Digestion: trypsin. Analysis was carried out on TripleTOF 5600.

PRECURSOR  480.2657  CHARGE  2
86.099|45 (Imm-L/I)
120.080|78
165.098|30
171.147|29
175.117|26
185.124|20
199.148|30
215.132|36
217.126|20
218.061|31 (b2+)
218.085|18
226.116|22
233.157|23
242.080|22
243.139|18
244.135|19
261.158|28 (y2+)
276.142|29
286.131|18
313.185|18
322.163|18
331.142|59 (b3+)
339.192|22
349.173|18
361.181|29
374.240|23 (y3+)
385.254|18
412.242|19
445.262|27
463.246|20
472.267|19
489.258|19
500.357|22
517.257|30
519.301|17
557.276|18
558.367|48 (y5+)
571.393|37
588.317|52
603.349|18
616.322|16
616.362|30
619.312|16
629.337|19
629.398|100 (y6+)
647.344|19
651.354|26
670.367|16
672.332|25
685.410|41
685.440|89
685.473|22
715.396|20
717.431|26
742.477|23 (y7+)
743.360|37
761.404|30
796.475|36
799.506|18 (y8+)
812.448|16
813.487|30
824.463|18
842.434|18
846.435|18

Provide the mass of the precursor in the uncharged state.
With 1.00728 as the proton mass, (m/z − 1.00728) × 2 = 958.517 Da.

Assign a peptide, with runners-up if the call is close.
C(cam)GLALALNK
Reliability: very high